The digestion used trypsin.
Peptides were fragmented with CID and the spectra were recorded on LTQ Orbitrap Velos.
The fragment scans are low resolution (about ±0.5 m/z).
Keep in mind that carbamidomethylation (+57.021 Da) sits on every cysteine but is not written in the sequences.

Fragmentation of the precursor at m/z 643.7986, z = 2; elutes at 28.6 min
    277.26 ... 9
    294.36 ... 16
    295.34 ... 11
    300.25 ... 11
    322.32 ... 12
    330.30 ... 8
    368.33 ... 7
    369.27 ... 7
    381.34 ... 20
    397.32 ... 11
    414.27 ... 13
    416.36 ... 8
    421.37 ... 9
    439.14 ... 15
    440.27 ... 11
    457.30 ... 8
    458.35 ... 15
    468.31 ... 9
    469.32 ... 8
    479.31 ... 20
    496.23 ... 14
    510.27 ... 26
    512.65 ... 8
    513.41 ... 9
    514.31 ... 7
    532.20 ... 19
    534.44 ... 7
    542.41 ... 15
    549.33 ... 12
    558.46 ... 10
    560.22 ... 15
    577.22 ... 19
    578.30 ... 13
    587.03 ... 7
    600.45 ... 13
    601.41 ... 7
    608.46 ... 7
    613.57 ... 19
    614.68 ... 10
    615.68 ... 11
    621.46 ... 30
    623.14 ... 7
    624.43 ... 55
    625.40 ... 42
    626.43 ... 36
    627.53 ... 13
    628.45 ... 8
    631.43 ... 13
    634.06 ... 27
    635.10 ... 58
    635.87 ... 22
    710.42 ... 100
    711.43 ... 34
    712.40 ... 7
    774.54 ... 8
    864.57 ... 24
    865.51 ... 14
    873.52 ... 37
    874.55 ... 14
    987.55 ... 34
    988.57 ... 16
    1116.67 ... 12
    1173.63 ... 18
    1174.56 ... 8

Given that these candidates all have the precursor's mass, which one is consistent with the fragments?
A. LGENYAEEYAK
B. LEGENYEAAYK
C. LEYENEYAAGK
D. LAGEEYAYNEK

LGENYAEEYAK, candidate A. Compare the matched b and y ions: 12 for A, 5 for B, 2 for C and 4 for D.

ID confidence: very high
Fragment matches: 381.34: y3 +YAK | 510.27: y4 +E | 710.42: y6 +AE | 873.52: y7 +Y | 987.55: y8 +N | 1116.67: y9 +E | 1173.63: y10 +G | 300.25: b3 +LGE | 414.27: b4 +N | 577.22: b5 +Y | 397.32: b4-17 | 631.43: b6-17 | 549.33: a5 | 635.10: p-18^2+ | 711.43: y6 isotope | 874.55: y7 isotope | 988.57: y8 isotope | 1174.56: y10 isotope